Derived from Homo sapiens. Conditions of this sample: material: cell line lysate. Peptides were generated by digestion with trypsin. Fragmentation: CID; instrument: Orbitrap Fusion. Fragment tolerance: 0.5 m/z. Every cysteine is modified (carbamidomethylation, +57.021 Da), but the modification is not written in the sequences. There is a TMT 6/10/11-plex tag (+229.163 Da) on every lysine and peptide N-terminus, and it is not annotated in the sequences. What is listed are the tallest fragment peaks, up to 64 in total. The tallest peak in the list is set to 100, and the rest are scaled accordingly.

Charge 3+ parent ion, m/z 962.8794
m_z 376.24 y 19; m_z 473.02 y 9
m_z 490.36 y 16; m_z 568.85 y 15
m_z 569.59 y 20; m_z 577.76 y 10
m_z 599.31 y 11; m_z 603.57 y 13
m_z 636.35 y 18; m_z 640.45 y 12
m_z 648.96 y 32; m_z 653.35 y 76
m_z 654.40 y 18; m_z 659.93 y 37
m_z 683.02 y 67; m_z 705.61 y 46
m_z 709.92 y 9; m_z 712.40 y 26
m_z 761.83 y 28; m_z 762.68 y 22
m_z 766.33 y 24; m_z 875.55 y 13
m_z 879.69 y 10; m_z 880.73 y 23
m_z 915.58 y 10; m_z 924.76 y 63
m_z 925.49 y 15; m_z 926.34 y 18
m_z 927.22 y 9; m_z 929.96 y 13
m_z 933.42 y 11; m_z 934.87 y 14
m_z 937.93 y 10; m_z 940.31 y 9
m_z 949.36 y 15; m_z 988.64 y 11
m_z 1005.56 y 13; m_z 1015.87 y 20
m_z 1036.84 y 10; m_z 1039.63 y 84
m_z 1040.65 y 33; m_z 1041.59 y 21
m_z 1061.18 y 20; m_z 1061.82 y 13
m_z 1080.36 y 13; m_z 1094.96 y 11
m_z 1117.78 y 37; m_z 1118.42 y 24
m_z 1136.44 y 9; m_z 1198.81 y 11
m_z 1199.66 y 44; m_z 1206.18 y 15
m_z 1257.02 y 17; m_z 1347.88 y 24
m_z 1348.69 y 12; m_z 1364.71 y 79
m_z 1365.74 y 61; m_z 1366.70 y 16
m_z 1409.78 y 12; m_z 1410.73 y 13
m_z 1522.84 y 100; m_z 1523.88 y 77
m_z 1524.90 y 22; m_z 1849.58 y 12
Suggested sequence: ILLLQNDPCLLPEVCLLYNK (0.99)
Formula: C126[13C]8H222N28[15N]2O35S2
Monoisotopic mass: 2885.6164 Da
Precursor mass error: -0.0 ppm
Explained intensity: 60%
Backbone bonds with an ion: 8 of 19
Source protein: Zinc finger CCCH-type antiviral protein 1-like (ZC3HAV1L, Q96H79)
Taxon: Homo sapiens
Interpreted peaks: y(1) at 376.24 | y(2) at 490.36 | b(8)²⁺ at 568.85 | y(3)-NH3 at 636.35 | b(9)²⁺ at 648.96 | y(3) at 653.35 | y(3) isotope at 654.40 | y(9)²⁺ at 683.02 | b(10)²⁺ at 705.61 | b(11)²⁺ at 761.83 | y(4) at 766.33 | b(14)-H2O²⁺ or y(13)-H2O²⁺ at 915.58 | y(13)²⁺ or b(14)²⁺ at 924.76 | b(7) or y(6) at 1039.63 | b(16)²⁺ at 1061.18 | b(17)²⁺ at 1117.78 | b(18)²⁺ at 1199.66 | y(9) at 1364.71 | y(9) isotope at 1365.74 | b(10) at 1409.78 | b(10) isotope at 1410.73 | b(11) at 1522.84 | b(11) isotope at 1523.88